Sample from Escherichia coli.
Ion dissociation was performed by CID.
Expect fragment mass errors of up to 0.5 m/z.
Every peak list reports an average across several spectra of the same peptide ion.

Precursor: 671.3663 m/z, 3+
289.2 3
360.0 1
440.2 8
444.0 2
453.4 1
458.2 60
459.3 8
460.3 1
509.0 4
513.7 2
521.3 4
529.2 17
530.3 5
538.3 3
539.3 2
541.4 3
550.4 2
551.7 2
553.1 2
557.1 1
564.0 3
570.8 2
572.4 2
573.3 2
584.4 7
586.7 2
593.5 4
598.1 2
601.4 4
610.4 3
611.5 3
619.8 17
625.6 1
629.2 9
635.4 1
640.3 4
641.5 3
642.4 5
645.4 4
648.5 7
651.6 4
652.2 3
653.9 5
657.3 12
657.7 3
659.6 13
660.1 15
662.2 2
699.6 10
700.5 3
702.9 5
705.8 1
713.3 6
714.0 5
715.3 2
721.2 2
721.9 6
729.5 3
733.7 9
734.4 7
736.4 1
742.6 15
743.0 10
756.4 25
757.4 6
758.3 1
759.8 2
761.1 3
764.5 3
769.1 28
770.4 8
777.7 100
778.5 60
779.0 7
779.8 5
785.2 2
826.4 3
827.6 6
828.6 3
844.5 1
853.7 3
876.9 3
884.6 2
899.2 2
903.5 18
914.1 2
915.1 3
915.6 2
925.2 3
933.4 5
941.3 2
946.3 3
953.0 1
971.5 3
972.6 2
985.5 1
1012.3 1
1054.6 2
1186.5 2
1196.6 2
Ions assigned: 458.2 -> y4; 529.2 -> y5; 642.4 -> y6; 699.6 -> y7; 756.4 -> y8; 971.5 -> y11; 289.2 -> b2; 713.3 -> b6; 629.2 -> b12^2+; 657.3 -> b13^2+; 742.6 -> b15^2+; 777.7 -> b16^2+; 876.9 -> b18^2+; 933.4 -> b19^2+; 440.2 -> y4-H2O; 619.8 -> b12-H2O^2+; 769.1 -> b16-H2O^2+; 733.7 -> b15-H2O^2+ or b15-NH3^2+; 459.3 -> y4 M+1; 530.3 -> y5 M+1; 700.5 -> y7 M+1; 757.4 -> y8 M+1; 972.6 -> y11 M+1
Best match: C[+57.0215]KPDVIINTGSAGGLAPTLK
Match confidence: 0.99
Monoisotopic mass: 2011.0772 Da
Explained intensity: 53%
Cleavages seen: 10 of 19
Protein's organism: Escherichia coli
Order not fixed by the main ion series: C1-K2, P3-I6, I7-T9, G10-A12, P17-T18